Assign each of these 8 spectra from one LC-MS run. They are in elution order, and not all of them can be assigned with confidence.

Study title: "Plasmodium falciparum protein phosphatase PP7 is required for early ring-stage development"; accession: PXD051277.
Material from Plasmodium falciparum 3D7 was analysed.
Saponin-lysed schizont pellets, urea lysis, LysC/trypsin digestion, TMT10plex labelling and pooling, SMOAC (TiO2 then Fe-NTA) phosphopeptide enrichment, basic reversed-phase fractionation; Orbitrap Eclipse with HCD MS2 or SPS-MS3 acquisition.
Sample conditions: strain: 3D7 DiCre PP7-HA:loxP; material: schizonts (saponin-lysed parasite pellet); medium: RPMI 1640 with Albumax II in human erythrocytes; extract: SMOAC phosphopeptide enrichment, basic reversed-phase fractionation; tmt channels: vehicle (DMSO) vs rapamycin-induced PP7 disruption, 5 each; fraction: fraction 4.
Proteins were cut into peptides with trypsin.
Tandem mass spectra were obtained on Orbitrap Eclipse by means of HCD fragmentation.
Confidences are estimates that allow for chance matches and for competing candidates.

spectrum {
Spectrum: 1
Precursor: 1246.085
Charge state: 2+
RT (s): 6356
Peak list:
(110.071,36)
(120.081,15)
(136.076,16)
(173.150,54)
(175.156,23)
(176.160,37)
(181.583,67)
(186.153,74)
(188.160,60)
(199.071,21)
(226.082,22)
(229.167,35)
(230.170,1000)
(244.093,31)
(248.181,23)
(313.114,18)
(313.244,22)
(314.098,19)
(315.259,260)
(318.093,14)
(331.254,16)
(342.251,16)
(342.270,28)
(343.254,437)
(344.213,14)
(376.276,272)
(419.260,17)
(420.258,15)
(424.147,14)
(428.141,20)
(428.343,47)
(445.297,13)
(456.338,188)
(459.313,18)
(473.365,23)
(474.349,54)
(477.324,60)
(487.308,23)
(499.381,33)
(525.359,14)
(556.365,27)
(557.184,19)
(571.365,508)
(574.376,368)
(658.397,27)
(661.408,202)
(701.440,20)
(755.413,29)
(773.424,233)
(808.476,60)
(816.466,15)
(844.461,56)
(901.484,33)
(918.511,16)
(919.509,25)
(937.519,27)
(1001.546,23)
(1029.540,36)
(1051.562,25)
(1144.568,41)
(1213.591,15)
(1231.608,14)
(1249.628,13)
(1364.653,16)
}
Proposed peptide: [+229.1629]-LLN[+0.9840]S[+79.9663]DAGQDSENEFSPTK[+229.1629] 90%
PTMs: a TMT 6/10/11-plex tag on the N-terminus, deamidation on N3, phosphorylation on S4 and a TMT 6/10/11-plex tag on K18 | Bonds covered: 10 of 17 | Protein: AP2 domain transcription factor AP2-I (PF3D7_1007700, Q8IJW6) | Species: Plasmodium falciparum | Measured neutral mass: 2490.155 Da | Order not shown by the fragments: S4-E11
Peaks accounted for: {"imm. F": 120.081, "cleaved tag": 230.170, "internal QD": 244.093, "a(1)": 315.259, "b(1)": 343.254, "y(1)": 376.276, "a(2)": 428.343, "b(2)": 456.338, "y(2)-H2O": 459.313, "y(2)": 477.324, "y(3)-H2O": 556.365, "b(3)": 571.365, "y(3)": 574.376, "y(4)": 661.408, "b(5)-H3PO4": 755.413, "y(5)": 808.476, "y(6)-H2O": 919.509, "y(6)": 937.519, "y(7)": 1051.562, "b(10)-H3PO4": 1213.591, "y(9)-H2O": 1249.628, "y(10)-H2O": 1364.653}

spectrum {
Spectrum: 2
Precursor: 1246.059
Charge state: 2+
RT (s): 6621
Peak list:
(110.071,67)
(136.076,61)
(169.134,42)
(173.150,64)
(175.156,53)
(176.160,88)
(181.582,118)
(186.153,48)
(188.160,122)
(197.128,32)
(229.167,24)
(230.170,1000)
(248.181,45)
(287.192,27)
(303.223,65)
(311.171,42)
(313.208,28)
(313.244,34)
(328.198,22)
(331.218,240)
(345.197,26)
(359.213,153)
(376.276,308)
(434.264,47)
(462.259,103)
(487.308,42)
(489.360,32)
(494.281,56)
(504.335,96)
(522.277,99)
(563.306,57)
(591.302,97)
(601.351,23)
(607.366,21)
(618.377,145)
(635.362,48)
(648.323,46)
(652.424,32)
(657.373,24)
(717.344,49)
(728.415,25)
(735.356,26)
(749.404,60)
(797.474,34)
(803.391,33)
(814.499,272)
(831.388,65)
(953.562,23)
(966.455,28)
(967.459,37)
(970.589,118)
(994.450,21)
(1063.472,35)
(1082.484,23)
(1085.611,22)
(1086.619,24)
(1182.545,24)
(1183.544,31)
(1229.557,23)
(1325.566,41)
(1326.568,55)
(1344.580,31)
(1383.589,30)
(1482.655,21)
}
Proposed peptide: [+229.1629]-TMEGSNY[+79.9663]S[+79.9663]FN[+0.9840]GVPVNQK[+229.1629] 80%; or [+229.1629]-TMEGS[+79.9663]NYS[+79.9663]FNGVPVNQK[+229.1629] as its M+1 isotope 10%
Protein: Inner membrane complex protein 1f, putative (PF3D7_1351700, A0A5K1K988) | Species: Plasmodium falciparum | Measured neutral mass: 2490.103 Da
Peaks accounted for, assuming the first: {"imm. Y": 136.076, "internal VP-CO": 169.134, "internal VP": 197.128, "cleaved tag": 230.170, "a(1)": 303.223, "internal PVN": 311.171, "b(1)": 331.218, "y(1)": 376.276, "a(2)": 434.264, "b(2)": 462.259, "y(2)-NH3": 487.308, "y(2)": 504.335, "a(3)": 563.306, "b(3)": 591.302, "y(3)-NH3": 601.351, "y(3)": 618.377, "b(4)": 648.323, "b(5)-H2O": 717.344, "b(5)": 735.356, "y(5)-NH3": 797.474, "y(5)": 814.499, "b(6)-H2O": 831.388, "y(7)-NH3": 953.562, "y(7)": 970.589, "y(8)": 1085.611, "y(8) iso1": 1086.619}

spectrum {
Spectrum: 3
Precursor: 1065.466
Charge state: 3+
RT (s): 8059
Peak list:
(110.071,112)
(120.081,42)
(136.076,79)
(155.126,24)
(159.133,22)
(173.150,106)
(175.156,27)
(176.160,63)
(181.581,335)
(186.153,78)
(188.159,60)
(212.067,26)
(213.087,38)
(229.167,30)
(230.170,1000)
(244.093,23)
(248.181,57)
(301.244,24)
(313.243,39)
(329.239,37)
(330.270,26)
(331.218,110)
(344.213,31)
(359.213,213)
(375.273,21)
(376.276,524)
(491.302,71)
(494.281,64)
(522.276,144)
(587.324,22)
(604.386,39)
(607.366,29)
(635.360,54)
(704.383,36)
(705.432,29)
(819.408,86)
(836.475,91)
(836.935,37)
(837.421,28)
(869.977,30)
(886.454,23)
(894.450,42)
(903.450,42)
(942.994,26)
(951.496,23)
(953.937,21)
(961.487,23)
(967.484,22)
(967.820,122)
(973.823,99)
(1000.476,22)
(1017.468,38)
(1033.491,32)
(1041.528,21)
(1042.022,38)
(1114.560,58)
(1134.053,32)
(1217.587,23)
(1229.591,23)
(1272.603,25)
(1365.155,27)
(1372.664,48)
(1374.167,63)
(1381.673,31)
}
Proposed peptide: [+229.1629]-EYLS[+79.9663]DS[+79.9663]ELS[+79.9663]K[+229.1629]DDYDMTIDK[+229.1629] 70%
Measured neutral mass: 3193.376 Da
Peaks accounted for: {"imm. Y": 136.076, "cleaved tag": 230.170, "a(1)": 331.218, "y(4)-H2O 2+": 344.213, "b(1)": 359.213, "y(1)": 376.276, "y(2)": 491.302, "a(2)": 494.281, "b(2)": 522.276, "y(3)": 604.386, "a(3)": 607.366, "b(3)": 635.360, "b(4)-H3PO4": 704.383, "y(4)": 705.432, "b(5)-H3PO4": 819.408, "y(5)": 836.475, "y(6)": 951.496, "y(7)": 1114.560, "y(8)": 1229.591}

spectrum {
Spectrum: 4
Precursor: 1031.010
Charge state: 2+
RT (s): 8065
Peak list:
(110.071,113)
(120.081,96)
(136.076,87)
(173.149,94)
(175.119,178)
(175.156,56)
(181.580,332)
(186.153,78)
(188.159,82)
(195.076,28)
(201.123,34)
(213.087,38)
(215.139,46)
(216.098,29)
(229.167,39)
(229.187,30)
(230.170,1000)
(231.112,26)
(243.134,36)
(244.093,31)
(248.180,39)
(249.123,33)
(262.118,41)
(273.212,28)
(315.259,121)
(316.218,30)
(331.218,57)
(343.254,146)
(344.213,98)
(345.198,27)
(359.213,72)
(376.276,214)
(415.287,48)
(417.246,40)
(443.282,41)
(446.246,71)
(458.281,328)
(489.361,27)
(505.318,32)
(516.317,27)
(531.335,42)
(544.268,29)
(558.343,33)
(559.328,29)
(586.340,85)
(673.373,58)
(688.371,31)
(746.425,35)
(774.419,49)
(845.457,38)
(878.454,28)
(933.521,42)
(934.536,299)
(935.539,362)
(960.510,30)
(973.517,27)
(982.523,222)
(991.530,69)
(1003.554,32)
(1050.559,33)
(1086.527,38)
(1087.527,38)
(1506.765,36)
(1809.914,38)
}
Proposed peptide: [+229.1629]-LDQSTAS[+79.9663]N[+0.9840]GLFTVIER 90%
PTMs: a TMT 6/10/11-plex tag on the N-terminus, phosphorylation on S7 and deamidation on N8 | Bonds covered: 10 of 15 | Protein: Uncharacterized protein (PF3D7_0307700, O97255) | Species: Plasmodium falciparum | Measured neutral mass: 2060.005 Da | Order not shown by the fragments: S7-N8, G9-T12, I14-E15
Peaks accounted for: {"imm. F": 120.081, "y(1)": 175.119, "cleaved tag": 230.170, "a(1)": 315.259, "b(1)": 343.254, "y(3)": 417.246, "b(2)": 458.281, "y(4)": 516.317, "a(3)": 558.343, "b(3)": 586.340, "b(4)": 673.373, "y(6)-H2O": 746.425, "b(5)": 774.419, "b(6)": 845.457, "y(8)": 934.536, "b(9)-H3PO4": 1086.527, "b(9)-H3PO4 iso1": 1087.527}

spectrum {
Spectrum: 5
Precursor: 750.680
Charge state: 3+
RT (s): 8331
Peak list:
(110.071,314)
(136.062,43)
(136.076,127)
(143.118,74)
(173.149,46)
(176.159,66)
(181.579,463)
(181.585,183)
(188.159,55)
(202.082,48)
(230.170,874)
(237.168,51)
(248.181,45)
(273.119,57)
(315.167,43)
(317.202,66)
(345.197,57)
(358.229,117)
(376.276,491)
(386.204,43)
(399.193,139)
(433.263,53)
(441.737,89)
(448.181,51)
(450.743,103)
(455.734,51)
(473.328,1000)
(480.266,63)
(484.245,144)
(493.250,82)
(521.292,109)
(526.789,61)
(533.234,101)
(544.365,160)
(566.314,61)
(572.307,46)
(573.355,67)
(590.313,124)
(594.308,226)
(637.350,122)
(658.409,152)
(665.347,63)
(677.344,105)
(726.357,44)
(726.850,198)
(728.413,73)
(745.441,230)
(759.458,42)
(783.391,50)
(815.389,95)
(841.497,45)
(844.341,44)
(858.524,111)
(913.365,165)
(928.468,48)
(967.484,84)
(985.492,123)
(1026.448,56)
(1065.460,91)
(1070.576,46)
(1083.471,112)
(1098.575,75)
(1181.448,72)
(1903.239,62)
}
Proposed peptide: [+229.1629]-QYS[+79.9663]SS[+79.9663]S[+79.9663]LGIISNAPK[+229.1629] 80%; or [+229.1629]-QYSS[+79.9663]S[+79.9663]S[+79.9663]LGIISNAPK[+229.1629] 10%
Localization is not certain.
Protein: Phospholipid-transporting ATPase (PF3D7_1219600, Q8I5L4) | Species: Plasmodium falciparum | Measured neutral mass: 2249.018 Da
Peaks accounted for, assuming the first: {"imm. Y": 136.076, "cleaved tag": 230.170, "y(2) 2+": 237.168, "internal SNA": 273.119, "internal ISN": 315.167, "b(1)": 358.229, "y(1)": 376.276, "internal ISNA": 386.204, "y(2)": 473.328, "b(2)": 521.292, "y(3)": 544.365, "b(3)-H3PO4": 590.313, "y(4)": 658.409, "b(4)-H3PO4": 677.344, "y(5)-NH3": 728.413, "y(5)": 745.441, "y(6)-NH3": 841.497, "b(5)-H3PO4": 844.341, "y(6)": 858.524, "b(8)-H3PO4": 1181.448}

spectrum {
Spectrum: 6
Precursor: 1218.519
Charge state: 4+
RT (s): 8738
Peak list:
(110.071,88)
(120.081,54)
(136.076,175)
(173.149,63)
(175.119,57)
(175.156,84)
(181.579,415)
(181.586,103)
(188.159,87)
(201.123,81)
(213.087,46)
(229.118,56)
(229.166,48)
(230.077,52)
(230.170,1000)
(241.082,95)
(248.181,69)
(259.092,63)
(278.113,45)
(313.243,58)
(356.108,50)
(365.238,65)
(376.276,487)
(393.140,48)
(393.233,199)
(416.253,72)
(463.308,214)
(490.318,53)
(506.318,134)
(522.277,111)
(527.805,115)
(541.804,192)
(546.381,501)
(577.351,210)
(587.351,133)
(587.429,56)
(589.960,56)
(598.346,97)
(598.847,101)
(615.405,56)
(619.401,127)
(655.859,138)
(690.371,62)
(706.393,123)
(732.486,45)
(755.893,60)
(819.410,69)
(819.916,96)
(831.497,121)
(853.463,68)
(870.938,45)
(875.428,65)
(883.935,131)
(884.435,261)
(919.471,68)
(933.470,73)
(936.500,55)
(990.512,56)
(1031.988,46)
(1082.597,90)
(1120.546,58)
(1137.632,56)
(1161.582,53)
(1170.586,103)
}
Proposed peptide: [+229.1629]-K[+229.1629]EDNHIDS[+79.9663]EEEVLYNDDIDLEEDQES[+79.9663]DT[+79.9663]FENSK[+229.1629] 75%; or [+229.1629]-K[+229.1629]EDNHIDS[+79.9663]EEEVLY[+79.9663]NDDIDLEEDQESDT[+79.9663]FENSK[+229.1629] 15%; or [+229.1629]-K[+229.1629]EDNHIDS[+79.9663]EEEVLY[+79.9663]NDDIDLEEDQES[+79.9663]DTFENSK[+229.1629] 5%
Localization is not certain.
Protein: Small subunit rRNA processing factor, putative (PF3D7_1207100, Q8I5X4) | Species: Plasmodium falciparum | Measured neutral mass: 4870.047 Da
Peaks accounted for, assuming the first: {"imm. H": 110.071, "imm. F": 120.081, "imm. Y": 136.076, "cleaved tag": 230.170, "y(1)": 376.276, "internal YND": 393.140, "b(3) 2+": 416.253, "y(2)": 463.308, "b(5) 2+": 541.804, "y(3)": 577.351, "b(1)": 587.429, "b(6) 2+": 598.346, "b(6) 2+ iso1": 598.847, "b(7) 2+": 655.859, "b(8)-H3PO4 2+": 690.371, "y(4)": 706.393, "b(10)-H3PO4 2+": 819.410, "b(10)-H3PO4 2+ iso1": 819.916, "b(3)": 831.497, "y(5)": 853.463, "b(11)-H3PO4 2+": 883.935, "b(11)-H3PO4 2+ iso1": 884.435, "b(12)-H3PO4 2+": 933.470, "y(6)-H3PO4": 936.500, "b(5)": 1082.597}

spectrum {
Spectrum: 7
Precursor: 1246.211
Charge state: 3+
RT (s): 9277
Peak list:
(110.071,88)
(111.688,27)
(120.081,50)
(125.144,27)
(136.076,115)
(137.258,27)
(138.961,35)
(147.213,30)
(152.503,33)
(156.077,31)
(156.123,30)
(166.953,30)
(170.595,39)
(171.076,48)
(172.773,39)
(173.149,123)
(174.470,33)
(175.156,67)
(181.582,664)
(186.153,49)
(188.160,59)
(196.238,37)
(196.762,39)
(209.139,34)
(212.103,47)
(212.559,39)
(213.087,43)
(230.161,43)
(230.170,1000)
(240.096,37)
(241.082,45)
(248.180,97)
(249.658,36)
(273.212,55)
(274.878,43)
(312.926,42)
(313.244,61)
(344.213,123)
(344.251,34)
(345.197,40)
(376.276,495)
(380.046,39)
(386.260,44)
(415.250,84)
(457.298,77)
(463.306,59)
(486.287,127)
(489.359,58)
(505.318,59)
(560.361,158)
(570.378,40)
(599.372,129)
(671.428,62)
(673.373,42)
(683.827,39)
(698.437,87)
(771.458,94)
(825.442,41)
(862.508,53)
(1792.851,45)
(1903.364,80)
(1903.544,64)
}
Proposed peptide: [+229.1629]-NAALVY[+79.9663]AS[+79.9663]NNGMSS[+79.9663]NLNNVNEDGFPNPSK[+229.1629] 40%; or [+229.1629]-NAALVY[+79.9663]AS[+79.9663]NNGMS[+79.9663]SNLNNVNEDGFPNPSK[+229.1629] 35%; or [+229.1629]-NAALVY[+79.9663]ASNNGMS[+79.9663]S[+79.9663]NLNNVNEDGFPNPSK[+229.1629] 10%
Localization is not certain.
Protein: Niemann-Pick type C1-related protein (NCR1, Q8I266) | Species: Plasmodium falciparum | Measured neutral mass: 3735.611 Da
Peaks accounted for, assuming the first: {"imm. F": 120.081, "imm. Y": 136.076, "cleaved tag": 230.170, "b(1)": 344.213, "y(1)": 376.276, "b(2)": 415.250, "y(2)": 463.306, "b(3)": 486.287, "y(3)": 560.361, "b(4)": 599.372, "b(5)": 698.437, "y(5)": 771.458}

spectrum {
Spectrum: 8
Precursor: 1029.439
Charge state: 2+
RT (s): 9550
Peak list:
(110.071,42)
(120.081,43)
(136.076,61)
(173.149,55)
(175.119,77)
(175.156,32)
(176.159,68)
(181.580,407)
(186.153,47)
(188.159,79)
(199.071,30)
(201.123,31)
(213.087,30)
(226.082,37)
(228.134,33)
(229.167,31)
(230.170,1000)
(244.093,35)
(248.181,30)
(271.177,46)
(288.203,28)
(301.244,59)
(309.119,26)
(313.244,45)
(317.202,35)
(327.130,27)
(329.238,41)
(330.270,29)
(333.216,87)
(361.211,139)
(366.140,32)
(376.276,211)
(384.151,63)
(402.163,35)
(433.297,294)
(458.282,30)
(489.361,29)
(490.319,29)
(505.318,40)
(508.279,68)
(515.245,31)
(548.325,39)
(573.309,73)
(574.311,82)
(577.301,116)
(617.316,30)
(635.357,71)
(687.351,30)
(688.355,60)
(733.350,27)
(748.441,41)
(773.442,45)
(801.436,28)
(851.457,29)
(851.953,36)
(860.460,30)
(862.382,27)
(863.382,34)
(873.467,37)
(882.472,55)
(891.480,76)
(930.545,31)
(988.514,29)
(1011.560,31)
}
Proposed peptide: [+229.1629]-MFS[+79.9663]S[+79.9663]STS[+79.9663]IISDGK[+229.1629] 25%; or [+229.1629]-MFS[+79.9663]SS[+79.9663]TS[+79.9663]IISDGK[+229.1629] 25%; or [+229.1629]-MFS[+79.9663]SST[+79.9663]S[+79.9663]IISDGK[+229.1629] 20%; or [+229.1629]-MFS[+79.9663]SS[+79.9663]T[+79.9663]SIISDGK[+229.1629] 5%
Localization is not certain.
Measured neutral mass: 2056.863 Da
Peaks accounted for, assuming the first: {"imm. F": 120.081, "cleaved tag": 230.170, "a(1)": 333.216, "b(1)": 361.211, "y(1)": 376.276, "y(2)": 433.297, "b(2)": 508.279, "y(3)": 548.325, "b(3)-H3PO4": 577.301, "y(4)": 635.357, "y(5)": 748.441, "y(7)-H3PO4": 930.545}